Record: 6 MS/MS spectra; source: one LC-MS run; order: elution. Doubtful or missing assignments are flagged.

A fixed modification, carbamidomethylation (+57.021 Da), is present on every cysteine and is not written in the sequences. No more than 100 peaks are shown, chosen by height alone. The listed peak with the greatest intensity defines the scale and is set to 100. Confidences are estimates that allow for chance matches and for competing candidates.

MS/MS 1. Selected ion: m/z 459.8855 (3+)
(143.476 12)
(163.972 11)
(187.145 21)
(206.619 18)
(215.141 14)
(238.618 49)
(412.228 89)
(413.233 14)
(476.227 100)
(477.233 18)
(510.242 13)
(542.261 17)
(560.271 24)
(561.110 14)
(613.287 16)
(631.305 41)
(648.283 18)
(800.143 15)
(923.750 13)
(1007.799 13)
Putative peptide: KDASASAVGDPGM(+15.99)R
Estimated confidence: 50%
Also possible: KDASASAVGDP(+15.99)GMR (40%)
Positional isomers that this scan does not fully resolve.
Interpreted peaks for the leading candidate:
| m/z | ion |
|---|---|
| 206.62 | y4-CH4SO^2 |
| 238.62 | y4^2 |
| 412.23 | y4-CH4SO |
| 413.23 | y4-CH4SO isotope |
| 476.23 | y4 |
| 477.23 | y4 isotope |
| 542.26 | b6-H2O |
| 560.27 | b6 |
| 613.29 | b7-H2O |
| 631.31 | b7 |
| 648.28 | y6 |

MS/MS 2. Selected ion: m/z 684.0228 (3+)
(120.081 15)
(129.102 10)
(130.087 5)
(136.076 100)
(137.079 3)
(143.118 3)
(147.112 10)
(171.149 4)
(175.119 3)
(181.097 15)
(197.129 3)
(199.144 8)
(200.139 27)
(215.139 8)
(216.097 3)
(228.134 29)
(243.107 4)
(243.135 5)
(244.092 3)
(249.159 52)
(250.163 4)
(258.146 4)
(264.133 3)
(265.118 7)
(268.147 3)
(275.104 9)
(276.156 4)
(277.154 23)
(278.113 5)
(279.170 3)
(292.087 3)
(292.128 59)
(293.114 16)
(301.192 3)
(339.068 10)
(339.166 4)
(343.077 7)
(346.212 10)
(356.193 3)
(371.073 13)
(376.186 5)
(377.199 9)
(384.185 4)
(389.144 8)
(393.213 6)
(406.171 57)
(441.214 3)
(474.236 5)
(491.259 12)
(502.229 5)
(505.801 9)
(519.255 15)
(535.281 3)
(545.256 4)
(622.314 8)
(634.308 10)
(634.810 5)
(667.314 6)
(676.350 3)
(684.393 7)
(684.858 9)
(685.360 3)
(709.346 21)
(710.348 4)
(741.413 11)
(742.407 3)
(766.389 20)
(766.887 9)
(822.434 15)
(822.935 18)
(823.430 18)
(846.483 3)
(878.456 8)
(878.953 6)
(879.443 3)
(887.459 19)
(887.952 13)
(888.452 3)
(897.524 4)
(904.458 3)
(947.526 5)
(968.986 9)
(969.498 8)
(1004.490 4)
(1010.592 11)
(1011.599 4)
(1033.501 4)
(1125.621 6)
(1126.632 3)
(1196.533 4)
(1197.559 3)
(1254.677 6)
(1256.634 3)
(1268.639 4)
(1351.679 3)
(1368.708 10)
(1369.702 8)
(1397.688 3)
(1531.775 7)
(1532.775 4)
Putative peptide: IYELYNEDLRPGPITEK
Estimated confidence: 99%
Interpreted peaks:
| m/z | ion |
|---|---|
| 129.10 | y1-H2O |
| 130.09 | y1-NH3 |
| 136.08 | imm Y |
| 137.08 | imm Y isotope |
| 147.11 | y1 |
| 249.16 | a2 |
| 250.16 | a2 isotope |
| 258.15 | y2-H2O |
| 276.16 | y2 |
| 277.15 | b2 |
| 377.20 | y3 |
| 505.80 | y9^2 |
| 676.35 | y12-NH3^2 |
| 741.41 | y7 |
| 766.39 | y13^2 |
| 766.89 | y13^2 isotope |
| 822.94 | y14^2 |
| 823.43 | y14^2 isotope |
| 878.46 | y15-H2O^2 |
| 878.95 | y15-H2O^2 isotope |
| 879.44 | b15-NH3^2 |
| 887.46 | y15^2 |
| 897.52 | y8 |
| 968.99 | y16^2 |
| 1010.59 | y9 |
| 1011.60 | y9 isotope |
| 1125.62 | y10 |
| 1126.63 | y10 isotope |
| 1254.68 | y11 |
| 1351.68 | y12-NH3 |
| 1368.71 | y12 |
| 1369.70 | y12 isotope |
| 1531.78 | y13 |
| 1532.78 | y13 isotope |

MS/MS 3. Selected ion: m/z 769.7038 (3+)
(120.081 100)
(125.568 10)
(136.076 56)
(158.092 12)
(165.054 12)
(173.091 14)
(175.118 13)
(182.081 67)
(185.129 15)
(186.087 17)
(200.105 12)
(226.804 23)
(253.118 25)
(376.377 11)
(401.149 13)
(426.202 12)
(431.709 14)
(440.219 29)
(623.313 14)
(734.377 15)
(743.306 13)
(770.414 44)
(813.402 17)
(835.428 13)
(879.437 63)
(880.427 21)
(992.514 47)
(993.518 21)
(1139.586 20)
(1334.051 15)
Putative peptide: GLLHSDQQLFSGGSTNAQVNAY
Estimated confidence: 90%
Interpreted peaks:
| m/z | ion |
|---|---|
| 120.08 | imm F |
| 136.08 | imm Y |
| 158.09 | internal NA-CO |
| 182.08 | y1 |
| 186.09 | internal NA |
| 253.12 | y2 |
| 431.71 | b8-NH3^2 |
| 440.22 | b8^2 |
| 623.31 | b6 |
| 879.44 | b8 |
| 992.51 | b9 |
| 993.52 | b9 isotope |
| 1139.59 | b10 |

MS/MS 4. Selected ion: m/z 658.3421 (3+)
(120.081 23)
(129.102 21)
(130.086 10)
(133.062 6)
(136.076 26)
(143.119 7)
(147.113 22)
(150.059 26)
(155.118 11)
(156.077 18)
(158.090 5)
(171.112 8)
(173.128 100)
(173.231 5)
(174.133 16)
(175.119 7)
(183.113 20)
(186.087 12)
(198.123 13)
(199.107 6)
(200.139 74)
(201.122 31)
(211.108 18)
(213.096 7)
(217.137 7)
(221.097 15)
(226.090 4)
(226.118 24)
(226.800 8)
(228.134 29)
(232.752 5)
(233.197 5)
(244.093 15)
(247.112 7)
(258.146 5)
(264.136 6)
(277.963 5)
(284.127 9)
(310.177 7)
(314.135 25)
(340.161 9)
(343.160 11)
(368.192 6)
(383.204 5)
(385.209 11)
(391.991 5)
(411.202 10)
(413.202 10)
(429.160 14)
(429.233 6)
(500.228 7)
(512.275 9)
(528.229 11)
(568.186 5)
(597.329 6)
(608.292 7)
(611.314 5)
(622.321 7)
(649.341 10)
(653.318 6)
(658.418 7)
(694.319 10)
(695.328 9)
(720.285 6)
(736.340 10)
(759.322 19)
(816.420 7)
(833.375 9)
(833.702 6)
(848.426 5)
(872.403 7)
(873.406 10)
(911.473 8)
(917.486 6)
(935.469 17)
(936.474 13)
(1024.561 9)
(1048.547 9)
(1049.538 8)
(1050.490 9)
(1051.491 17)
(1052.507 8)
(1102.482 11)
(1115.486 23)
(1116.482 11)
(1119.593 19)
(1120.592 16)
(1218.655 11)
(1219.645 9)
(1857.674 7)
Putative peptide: NLDPTDVVALSGGHTIGLGH
Estimated confidence: 99%
Interpreted peaks:
| m/z | ion |
|---|---|
| 156.08 | y1 |
| 200.14 | a2 |
| 211.11 | b2-NH3 |
| 213.10 | y2 |
| 228.13 | b2 |
| 258.15 | internal LSG |
| 314.14 | internal DPT |
| 343.16 | b3 |
| 383.20 | y4 |
| 385.21 | internal DVVA |
| 413.20 | internal PTDV |
| 429.16 | internal DPTD |
| 597.33 | y6 |
| 848.43 | y9 |
| 935.47 | y10 |
| 936.47 | y10 isotope |
| 1048.55 | y11 |
| 1119.59 | y12 |
| 1120.59 | y12 isotope |
| 1218.66 | y13 |

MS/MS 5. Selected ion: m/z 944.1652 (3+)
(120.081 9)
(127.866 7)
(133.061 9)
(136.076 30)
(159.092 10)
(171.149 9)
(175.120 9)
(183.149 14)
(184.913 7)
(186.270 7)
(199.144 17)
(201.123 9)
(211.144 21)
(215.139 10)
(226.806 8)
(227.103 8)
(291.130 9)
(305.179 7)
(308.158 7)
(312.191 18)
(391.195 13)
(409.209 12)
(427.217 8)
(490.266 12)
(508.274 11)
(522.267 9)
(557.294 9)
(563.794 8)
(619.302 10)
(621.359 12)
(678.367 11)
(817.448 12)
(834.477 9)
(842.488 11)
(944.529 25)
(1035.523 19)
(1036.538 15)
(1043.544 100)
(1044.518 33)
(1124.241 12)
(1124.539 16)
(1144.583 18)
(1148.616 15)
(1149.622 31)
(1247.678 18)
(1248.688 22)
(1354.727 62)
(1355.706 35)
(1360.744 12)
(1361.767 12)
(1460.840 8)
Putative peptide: VVLTSSIAAVAYN(+0.98)GEPLTPEVVVDETR
Estimated confidence: 75%
Also possible: VVLTSSIAAVAYNGEPLTPEVVVDETR with an M+1 precursor (15%)
A deamidated peptide is hard to tell from a heavier isotope of the unmodified one.
Interpreted peaks for the leading candidate:
| m/z | ion |
|---|---|
| 136.08 | imm Y |
| 171.15 | a2 |
| 175.12 | y1 |
| 199.14 | b2 |
| 312.19 | internal PLT |
| 427.22 | internal TPEV |
| 522.27 | y9^2 |
| 563.79 | y10-H2O^2 |
| 619.30 | y5 |
| 817.45 | y7 |
| 842.49 | b9 |
| 1043.54 | y9 |
| 1144.58 | y10 |
| 1354.73 | y12 |

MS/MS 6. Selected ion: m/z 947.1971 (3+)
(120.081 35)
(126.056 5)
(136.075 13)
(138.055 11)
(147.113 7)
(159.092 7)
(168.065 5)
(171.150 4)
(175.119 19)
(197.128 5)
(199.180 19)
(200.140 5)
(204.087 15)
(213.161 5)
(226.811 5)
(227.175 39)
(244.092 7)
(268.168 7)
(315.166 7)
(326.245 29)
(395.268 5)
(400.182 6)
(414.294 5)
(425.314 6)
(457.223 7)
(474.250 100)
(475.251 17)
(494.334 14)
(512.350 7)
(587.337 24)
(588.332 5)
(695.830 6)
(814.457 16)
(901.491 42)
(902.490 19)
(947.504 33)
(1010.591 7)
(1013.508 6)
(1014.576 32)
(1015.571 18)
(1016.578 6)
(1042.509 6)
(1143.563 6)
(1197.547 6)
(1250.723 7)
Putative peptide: IIVVSVGNEVVTSGDQNLLSNLLPAMR with an M+1 precursor
Estimated confidence: 80%
Also possible: IIVVSVGNEVVTSGDQN(+0.98)LLSNLLPAMR (5%)
A deamidated peptide is hard to tell from a heavier isotope of the unmodified one.
Interpreted peaks for the leading candidate:
| m/z | ion |
|---|---|
| 175.12 | y1 |
| 199.18 | a2 |
| 213.16 | internal IV |
| 227.18 | b2 |
| 244.09 | internal NE |
| 315.17 | internal LSN |
| 326.25 | b3 |
| 395.27 | internal LLPA |
| 400.18 | internal VGNE |
| 425.31 | b4 |
| 457.22 | y4-NH3 |
| 474.25 | y4 |
| 475.25 | y4 isotope |
| 494.33 | b5-H2O |
| 512.35 | b5 |
| 587.34 | y5 |
| 814.46 | y7 |
| 901.49 | y8 |
| 902.49 | y8 isotope |
| 1010.59 | b10 |
| 1014.58 | y9 |
| 1015.57 | y9 isotope |
| 1016.58 | y9 2nd isotope |

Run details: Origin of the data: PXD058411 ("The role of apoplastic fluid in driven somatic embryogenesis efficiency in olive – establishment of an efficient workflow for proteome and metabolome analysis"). Taxonomy: Olea europaea subsp. europaea. The study develops a workflow to analyse proteins and metabolites secreted by olive embryogenic cultures into their liquid conditioned medium, to explore factors affecting somatic embryogenesis competence. Secreted proteins were concentrated by lyophilization, precipitated, and identified by LC-MS/MS, while metabolites were profiled by NMR against fresh control medium. Conditioned medium centrifuged, filtered (0.45/0.22 µm), lyophilized, TCA/acetone precipitated (or loaded directly), S-Trap trypsin digestion, C18 StageTip cleanup; nanoLC on 50 cm C18, 90 min gradient, Orbitrap Exploris 240 positive DDA top20 HCD. Sample details: strain: cultivar Galega vulgar, embryogenic line; material: conditioned culture medium (secretome). Proteolytic enzyme: trypsin. MS used: Orbitrap Exploris 240.